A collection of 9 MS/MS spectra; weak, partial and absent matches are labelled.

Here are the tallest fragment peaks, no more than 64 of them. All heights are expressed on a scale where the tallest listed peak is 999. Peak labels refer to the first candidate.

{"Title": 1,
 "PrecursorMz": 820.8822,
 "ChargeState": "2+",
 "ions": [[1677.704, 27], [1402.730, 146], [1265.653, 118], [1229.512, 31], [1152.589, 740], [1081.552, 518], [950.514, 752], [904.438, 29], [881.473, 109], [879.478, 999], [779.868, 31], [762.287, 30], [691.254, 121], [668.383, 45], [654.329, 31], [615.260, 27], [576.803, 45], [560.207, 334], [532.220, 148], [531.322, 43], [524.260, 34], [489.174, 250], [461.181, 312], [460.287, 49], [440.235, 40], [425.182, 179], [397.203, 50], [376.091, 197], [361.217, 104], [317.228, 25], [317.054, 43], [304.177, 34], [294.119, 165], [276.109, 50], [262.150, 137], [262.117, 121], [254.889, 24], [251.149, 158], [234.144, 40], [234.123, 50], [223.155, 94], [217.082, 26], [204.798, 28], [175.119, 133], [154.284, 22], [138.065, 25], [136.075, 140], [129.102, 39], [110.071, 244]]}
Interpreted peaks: 879.478 y8; 950.514 y9; 1152.589 y11; 1081.552 y10; 560.207 b5; 461.181 a4; 489.174 b4; 110.071 imm H; 376.091 b3; 251.149 internal-HL; 532.220 a5; 1402.730 y13; 262.150 y2; 175.119 y1; 691.254 b6; 1265.653 y12; 361.217 y3; 223.155 internal-HL-CO; 460.287 y4; 668.383 y6; 576.803 y11++; 531.322 y5; 440.235 y8++; 762.287 b7
Proposed peptide: SC(+47.98)HLAMAPNHAVVSR
Est. probability: 90%
Share of listed intensity explained: 81%; Bonds covered: 12 of 14; Organism: Homo sapiens

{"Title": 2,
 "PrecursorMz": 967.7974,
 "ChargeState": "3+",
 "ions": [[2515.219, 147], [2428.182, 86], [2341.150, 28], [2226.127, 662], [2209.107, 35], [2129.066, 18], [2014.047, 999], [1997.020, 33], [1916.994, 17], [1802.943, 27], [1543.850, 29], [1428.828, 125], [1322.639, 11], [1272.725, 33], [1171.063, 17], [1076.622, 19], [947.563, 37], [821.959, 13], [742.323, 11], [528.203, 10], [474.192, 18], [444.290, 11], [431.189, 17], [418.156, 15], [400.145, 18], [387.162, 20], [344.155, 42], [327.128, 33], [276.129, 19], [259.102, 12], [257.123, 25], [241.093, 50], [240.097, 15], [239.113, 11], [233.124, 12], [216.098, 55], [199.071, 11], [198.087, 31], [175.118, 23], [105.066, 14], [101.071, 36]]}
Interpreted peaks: 2014.047 y18; 2226.127 y20; 2515.219 y23; 1428.828 y13; 2428.182 y22; 216.098 internal-QS; 241.093 b2-H2O; 344.155 internal-QQS; 947.563 y9; 101.071 imm Q; 2209.107 y20-NH3; 1272.725 y12; 1997.020 y18-NH3; 327.128 internal-DPN; 198.087 internal-QS-H2O; 1543.850 y14; 2341.150 y21; 1802.943 y16; 257.123 internal-QQ; 175.118 y1; 387.162 b3; 474.192 b4; 2129.066 y19; 1916.994 y17; 431.189 internal-QQSS; 418.156 internal-QSSD; 821.959 y15++; 259.102 b2; 742.323 internal-PNC(+57.02)VDR; 444.290 y4
Proposed peptide: (+43.01)-SQQSSDPDPNC(+57.02)VDRPVEGYLAVAVVR
Est. probability: 35%

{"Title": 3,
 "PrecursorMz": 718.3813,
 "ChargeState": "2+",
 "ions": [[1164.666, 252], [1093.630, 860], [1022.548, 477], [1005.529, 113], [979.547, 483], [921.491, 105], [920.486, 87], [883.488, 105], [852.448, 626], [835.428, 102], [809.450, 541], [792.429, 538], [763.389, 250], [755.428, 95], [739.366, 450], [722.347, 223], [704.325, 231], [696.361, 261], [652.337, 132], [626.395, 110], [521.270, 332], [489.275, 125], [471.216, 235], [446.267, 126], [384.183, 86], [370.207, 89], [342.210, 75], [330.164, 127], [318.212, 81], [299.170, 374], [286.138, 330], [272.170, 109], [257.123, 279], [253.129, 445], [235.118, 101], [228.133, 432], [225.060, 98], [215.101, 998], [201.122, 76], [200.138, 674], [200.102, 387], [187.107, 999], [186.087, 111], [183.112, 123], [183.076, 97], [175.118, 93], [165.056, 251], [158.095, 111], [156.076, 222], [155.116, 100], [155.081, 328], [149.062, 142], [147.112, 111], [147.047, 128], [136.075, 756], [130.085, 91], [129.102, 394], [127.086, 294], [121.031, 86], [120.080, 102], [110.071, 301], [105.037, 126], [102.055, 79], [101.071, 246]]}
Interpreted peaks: 187.107 a2; 215.101 b2; 136.075 imm Y; 852.448 y7; 1022.548 y9; 739.366 y6; 129.102 y1-H2O; 299.170 internal-VAQ; 286.138 b3; 257.123 internal-AQG; 101.071 imm Q; 471.216 b5; 722.347 y6-NH3; 652.337 y5; 489.275 y4; 1005.529 y9-NH3; 147.112 y1; 835.428 y7-NH3; 130.085 y1-NH3; 370.207 internal-AQGI; 318.212 y2
Proposed peptide: DVAQGILSYGNK(+43.01)K
Est. probability: 90%
Share of listed intensity explained: 43%; Bonds covered: 10 of 12; Organism: Homo sapiens

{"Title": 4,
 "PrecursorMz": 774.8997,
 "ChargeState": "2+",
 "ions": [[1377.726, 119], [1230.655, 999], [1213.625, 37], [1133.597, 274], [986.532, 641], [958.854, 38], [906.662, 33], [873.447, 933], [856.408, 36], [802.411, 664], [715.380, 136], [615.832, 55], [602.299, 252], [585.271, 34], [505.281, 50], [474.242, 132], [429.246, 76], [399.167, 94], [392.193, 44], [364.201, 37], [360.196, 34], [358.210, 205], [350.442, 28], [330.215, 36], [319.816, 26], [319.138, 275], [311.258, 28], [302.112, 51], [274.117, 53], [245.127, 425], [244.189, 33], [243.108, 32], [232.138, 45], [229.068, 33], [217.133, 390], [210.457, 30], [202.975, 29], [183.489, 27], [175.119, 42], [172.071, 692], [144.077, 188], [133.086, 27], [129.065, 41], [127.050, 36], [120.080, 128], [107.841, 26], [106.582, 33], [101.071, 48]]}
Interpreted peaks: 245.127 b2; 217.133 a2; 602.299 b6; 715.380 b7; 474.242 b5; 101.071 imm Q; 232.138 y2; 175.119 y1; 585.271 b6-NH3
Proposed peptide: MISAAQLLDELMGR picked at isotope +1
Est. probability: 35%

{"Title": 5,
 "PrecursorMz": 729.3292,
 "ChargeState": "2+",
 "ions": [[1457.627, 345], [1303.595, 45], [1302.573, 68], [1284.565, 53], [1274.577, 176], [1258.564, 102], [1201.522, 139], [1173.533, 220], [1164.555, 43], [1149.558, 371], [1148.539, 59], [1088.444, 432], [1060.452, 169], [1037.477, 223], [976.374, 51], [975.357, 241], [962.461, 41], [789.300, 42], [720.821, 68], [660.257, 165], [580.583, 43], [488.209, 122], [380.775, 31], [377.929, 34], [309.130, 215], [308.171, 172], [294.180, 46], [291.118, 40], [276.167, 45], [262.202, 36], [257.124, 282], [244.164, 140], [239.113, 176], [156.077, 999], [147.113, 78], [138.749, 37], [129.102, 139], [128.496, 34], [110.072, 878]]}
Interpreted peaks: 156.077 y1; 110.072 imm H; 1088.444 b10; 257.124 y2; 975.357 b9; 1173.533 a11; 239.113 y2-H2O; 1274.577 a12; 1060.452 a10; 660.257 b6; 1201.522 b11; 488.209 b4; 720.821 precursor-NH3++; 1302.573 b12; 1284.565 b12-H2O; 789.300 b7
Proposed peptide: TRDDGDEEGLLTH
Est. probability: 99%
Share of listed intensity explained: 64%; Bonds covered: 7 of 12; Organism: Homo sapiens

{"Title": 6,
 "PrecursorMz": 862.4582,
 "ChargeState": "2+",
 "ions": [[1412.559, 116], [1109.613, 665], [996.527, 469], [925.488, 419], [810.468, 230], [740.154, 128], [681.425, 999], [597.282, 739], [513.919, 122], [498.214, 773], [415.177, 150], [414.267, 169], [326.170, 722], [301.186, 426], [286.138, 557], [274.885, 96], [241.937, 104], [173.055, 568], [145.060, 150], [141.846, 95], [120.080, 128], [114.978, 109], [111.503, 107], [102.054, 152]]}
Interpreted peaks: 681.425 y7; 498.214 b4-H2O; 597.282 b5-H2O; 1109.613 y11; 173.055 b1; 286.138 b2; 996.527 y10; 301.186 y3; 925.488 y9; 810.468 y8; 414.267 y4; 102.054 imm E; 415.177 b3; 145.060 a1
Proposed peptide: (+43.01)-ELETVLADEPGLLGPK
Est. probability: 90%
Share of listed intensity explained: 79%; Bonds covered: 10 of 15; Organism: Homo sapiens

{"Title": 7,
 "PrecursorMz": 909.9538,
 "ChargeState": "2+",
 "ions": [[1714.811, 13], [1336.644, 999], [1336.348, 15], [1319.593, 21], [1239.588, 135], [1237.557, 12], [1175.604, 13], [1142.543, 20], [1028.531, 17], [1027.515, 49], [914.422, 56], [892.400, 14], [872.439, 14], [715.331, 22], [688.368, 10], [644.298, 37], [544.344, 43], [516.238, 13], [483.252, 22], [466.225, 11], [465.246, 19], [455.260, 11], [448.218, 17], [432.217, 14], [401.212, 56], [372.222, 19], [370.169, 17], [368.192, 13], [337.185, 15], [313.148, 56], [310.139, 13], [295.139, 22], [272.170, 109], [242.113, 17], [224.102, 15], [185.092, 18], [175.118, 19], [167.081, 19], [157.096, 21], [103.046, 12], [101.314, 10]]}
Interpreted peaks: 1336.644 y12; 1239.588 y11; 272.170 y2; 313.148 internal-PSQ; 914.422 y8; 401.212 y3; 1027.515 y9; 644.298 y5; 715.331 y6; 483.252 b5; 295.139 internal-PSQ-H2O; 157.096 internal-PS-CO; 1142.543 y10; 465.246 b5-H2O; 175.118 y1; 167.081 internal-PS-H2O; 185.092 internal-PS; 242.113 internal-GPS; 370.169 internal-GPSQ; 337.185 b4-H2O; 224.102 internal-GPS-H2O; 1175.604 b12; 516.238 y4; 310.139 internal-PPD; 455.260 a5; 466.225 b5-NH3
Proposed peptide: LGPSQPPDLAQAQDEPR
Est. probability: 99%
Share of listed intensity explained: 88%; Bonds covered: 11 of 16; Organism: Homo sapiens

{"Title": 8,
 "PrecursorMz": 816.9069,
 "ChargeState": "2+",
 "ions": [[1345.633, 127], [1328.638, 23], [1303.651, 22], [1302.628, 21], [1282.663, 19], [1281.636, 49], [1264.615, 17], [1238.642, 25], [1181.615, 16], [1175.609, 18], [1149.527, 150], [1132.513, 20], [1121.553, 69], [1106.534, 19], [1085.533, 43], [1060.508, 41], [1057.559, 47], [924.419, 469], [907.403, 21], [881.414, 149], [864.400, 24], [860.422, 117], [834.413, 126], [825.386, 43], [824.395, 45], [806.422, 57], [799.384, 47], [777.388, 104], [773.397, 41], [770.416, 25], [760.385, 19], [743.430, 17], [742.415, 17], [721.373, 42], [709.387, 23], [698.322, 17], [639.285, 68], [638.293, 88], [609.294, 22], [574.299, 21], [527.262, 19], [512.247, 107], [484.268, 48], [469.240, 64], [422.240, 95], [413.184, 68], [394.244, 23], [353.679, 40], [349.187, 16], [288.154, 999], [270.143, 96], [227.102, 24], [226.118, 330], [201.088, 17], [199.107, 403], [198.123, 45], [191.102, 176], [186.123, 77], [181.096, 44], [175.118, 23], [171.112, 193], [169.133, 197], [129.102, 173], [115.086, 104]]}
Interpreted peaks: 288.154 y3; 924.419 b9; 199.107 internal-PT; 226.118 internal-PQ; 171.112 internal-PT-CO; 191.102 y2; 1149.527 b11; 1345.633 b13; 860.422 b9-CH4SO; 512.247 b5; 777.388 b8; 270.143 y3-H2O; 422.240 internal-PQPV; 638.293 internal-PPAM(+15.99)PQ; 186.123 internal-GK; 1121.553 y11; 413.184 internal-PPAM(+15.99); 484.268 y5; 1057.559 y11-CH4SO; 198.123 internal-PQ-CO; 181.096 internal-PT-H2O; 1085.533 b11-CH4SO; 227.102 internal-PE; 1328.638 b13-NH3; 709.387 y7; 609.294 b6; 907.403 b9-NH3; 1132.513 b11-NH3
Proposed peptide: (+43.01)-GGKPEPPAM(+15.99)PQPVPTA
Est. probability: 30%

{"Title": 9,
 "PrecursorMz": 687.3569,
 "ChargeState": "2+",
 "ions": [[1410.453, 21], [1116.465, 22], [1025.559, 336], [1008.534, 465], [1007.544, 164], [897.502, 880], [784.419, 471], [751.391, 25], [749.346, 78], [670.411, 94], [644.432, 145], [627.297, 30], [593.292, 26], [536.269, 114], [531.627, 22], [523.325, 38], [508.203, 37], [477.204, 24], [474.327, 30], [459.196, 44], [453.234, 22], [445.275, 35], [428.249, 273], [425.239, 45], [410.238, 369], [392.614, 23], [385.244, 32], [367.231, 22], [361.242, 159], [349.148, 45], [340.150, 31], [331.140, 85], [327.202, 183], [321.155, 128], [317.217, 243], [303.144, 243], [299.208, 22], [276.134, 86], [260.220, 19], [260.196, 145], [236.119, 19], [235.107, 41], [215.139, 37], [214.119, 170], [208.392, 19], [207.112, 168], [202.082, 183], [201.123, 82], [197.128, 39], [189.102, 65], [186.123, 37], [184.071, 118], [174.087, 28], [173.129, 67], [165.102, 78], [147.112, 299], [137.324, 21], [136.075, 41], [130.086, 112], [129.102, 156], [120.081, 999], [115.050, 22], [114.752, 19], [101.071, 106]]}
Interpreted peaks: 120.081 imm F; 897.502 y8; 784.419 y7; 1008.534 y9-NH3; 1025.559 y9; 147.112 y1; 428.249 y4-NH3; 317.217 y3; 202.082 b3; 207.112 internal-SF-CO; 1007.544 y9-H2O; 129.102 y1-H2O; 260.196 y2; 321.155 a4; 184.071 b3-H2O; 130.086 y1-NH3; 101.071 imm Q; 276.134 internal-FQ; 331.140 b4-H2O; 349.148 b4; 459.196 b5-H2O; 235.107 internal-SF; 445.275 y4; 340.150 internal-LN(-17.03)E; 174.087 a3; 477.204 b5; 453.234 internal-LN(-17.03)EL; 299.208 y3-H2O; 115.050 b2
Proposed peptide: GGSFQLN(-17.03)ELQGLK
Est. probability: 65%
Alternative assignments: GGSFQLNELQ(-17.03)GLK (10%)
Localization is not certain.

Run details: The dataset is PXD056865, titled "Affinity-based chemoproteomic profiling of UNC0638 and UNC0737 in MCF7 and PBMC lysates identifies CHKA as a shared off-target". In terms of species, the sample is from Homo sapiens. Lysates competed with 20 µM compound or DMSO, enriched on UNC0965 streptavidin beads, eluted, reduced, alkylated, precipitated, trypsin digested, SPE desalted; nano-UPLC EASY-spray C18, 60 min gradient, Q Exactive DDA top15 HCD, label-free quantification. The protease here was trypsin. Instrument used: Q Exactive. Peaks come from MaxQuant's processed lists, in which most multiply charged fragments are given as 1+.